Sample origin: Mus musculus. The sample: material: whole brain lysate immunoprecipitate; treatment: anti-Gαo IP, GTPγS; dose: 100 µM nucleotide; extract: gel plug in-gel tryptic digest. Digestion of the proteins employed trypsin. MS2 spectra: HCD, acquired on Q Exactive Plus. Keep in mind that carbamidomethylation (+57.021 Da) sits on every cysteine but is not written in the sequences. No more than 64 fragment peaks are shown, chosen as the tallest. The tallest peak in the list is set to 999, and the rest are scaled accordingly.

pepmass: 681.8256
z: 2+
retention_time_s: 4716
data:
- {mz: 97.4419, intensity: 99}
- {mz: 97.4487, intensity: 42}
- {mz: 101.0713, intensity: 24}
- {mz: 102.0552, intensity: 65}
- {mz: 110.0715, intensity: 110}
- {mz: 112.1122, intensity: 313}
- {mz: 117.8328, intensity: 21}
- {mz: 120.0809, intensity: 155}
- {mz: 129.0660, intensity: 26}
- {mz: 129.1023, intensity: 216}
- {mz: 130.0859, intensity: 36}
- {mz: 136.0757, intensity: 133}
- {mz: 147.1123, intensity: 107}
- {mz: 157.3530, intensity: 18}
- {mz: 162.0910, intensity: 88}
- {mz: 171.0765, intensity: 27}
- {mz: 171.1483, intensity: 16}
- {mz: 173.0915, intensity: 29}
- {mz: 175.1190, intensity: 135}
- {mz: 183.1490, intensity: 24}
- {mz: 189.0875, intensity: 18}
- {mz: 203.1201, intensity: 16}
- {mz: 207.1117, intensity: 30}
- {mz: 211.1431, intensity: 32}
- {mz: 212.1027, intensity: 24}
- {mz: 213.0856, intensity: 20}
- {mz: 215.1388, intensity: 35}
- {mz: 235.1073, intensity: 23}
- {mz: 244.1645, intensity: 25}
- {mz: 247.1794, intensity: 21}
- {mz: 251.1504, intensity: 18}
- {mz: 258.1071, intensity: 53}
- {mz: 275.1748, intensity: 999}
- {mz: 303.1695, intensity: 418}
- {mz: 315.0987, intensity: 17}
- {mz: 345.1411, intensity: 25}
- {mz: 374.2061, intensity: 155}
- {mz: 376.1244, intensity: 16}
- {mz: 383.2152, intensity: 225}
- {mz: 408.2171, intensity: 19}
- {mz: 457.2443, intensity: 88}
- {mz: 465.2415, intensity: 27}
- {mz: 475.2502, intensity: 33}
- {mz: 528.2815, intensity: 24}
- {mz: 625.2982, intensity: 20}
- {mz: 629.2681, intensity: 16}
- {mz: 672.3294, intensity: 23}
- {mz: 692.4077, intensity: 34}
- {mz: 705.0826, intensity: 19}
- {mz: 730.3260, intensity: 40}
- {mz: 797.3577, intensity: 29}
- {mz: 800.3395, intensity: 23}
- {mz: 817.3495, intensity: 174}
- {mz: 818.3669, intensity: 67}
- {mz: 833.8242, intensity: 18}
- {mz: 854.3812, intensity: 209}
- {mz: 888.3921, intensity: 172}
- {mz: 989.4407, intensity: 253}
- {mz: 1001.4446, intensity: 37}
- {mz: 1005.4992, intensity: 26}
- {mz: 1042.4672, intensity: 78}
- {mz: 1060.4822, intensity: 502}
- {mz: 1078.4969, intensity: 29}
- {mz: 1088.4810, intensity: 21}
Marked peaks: 110.0715 = Imm-H | 136.0757 = Imm-Y | 162.0910 = a1 | 171.0765 = internal ST-H2O | 173.0915 = internal AT | 175.1190 = y1 | 189.0875 = internal ST | 275.1748 = a2 | 303.1695 = b2 | 374.2061 = b3 | 383.2152 = y3 | 457.2443 = b4-H2O | 475.2502 = b4 | 528.2815 = b5-H2O | 730.3260 = y6 | 800.3395 = y7-NH3 | 817.3495 = y7 | 888.3921 = y8 | 989.4407 = y9 | 1042.4672 = y10-H2O | 1060.4822 = y10
Leading candidate: [Delta:H(2)C(2)]-YLATASTMDHAR, more likely than not